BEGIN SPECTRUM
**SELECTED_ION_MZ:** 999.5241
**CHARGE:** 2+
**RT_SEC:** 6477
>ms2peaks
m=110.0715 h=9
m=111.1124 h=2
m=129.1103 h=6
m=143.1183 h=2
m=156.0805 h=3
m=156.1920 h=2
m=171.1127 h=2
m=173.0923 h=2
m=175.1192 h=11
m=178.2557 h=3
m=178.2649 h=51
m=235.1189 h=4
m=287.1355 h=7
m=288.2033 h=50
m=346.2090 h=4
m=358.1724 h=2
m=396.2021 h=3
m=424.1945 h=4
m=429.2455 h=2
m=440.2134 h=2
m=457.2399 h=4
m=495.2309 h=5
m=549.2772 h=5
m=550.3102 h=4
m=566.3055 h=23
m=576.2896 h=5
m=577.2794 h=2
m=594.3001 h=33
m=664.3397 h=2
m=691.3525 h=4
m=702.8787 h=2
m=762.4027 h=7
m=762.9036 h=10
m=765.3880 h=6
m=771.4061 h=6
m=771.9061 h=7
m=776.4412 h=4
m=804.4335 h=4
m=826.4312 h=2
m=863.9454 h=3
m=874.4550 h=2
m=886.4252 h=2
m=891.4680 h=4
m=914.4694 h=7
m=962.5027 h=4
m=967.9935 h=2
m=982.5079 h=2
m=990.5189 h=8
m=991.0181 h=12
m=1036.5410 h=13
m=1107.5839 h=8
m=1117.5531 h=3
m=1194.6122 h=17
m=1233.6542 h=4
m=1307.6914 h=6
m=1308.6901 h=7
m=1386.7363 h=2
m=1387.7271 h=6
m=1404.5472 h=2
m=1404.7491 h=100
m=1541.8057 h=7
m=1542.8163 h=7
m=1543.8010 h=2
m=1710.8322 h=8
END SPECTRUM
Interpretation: AVTGQHPLSAGTITFNDIR
Confidence: confident
Runners-up: n/a
Modified residues: none
Elemental formula: C87H140N26O28
Matched intensity: 80%
Backbone bonds with an ion: 12 of 18
Observed mass: 1997.034 Da
Peak annotations:
1404.7491 y13
288.2033 y2
594.3001 b6
566.3055 a6
1194.6122 y11
1036.5410 y9
991.0181 precursor-NH3(2+)
175.1192 y1
762.9036 y14-H2O(2+) iso1
110.0715 immonium H
990.5189 precursor-H2O(2+)
1710.8322 b17
1107.5839 y10
1308.6901 y12 iso1
914.4694 y17(2+)
762.4027 y14-H2O(2+)
1542.8163 y14 iso1
287.1355 internal-TGQ
1541.8057 y14
771.9061 y14(2+) iso1
765.3880 y6
1307.6914 y12
771.4061 y14(2+)
1387.7271 y13-NH3
576.2896 b6-H2O
457.2399 b5
804.4335 b8
424.1945 internal-TGQH
891.4680 b9
1233.6542 b13
691.3525 b7
962.5027 b10
235.1189 internal-HP
776.4412 a8
863.9454 y16(2+)
1386.7363 y13-H2O
171.1127 b2
826.4312 y15-H2O(2+)
702.8787 y13(2+)
664.3397 y5
429.2455 a5
577.2794 b6-NH3
143.1183 a2
440.2134 b5-NH3

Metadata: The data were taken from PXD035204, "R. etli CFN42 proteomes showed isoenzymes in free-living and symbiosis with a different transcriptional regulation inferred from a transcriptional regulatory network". The sample analysed here came from Rhizobium etli CFN 42. Sample conditions: strain: CFN42; material: free-living cells; setting: free-living culture; time: 6 h growth; medium: minimal medium with ammonium chloride and succinate. Peptides were generated by digestion with trypsin. The fragmentation method was HCD, and the measurements were made on LTQ.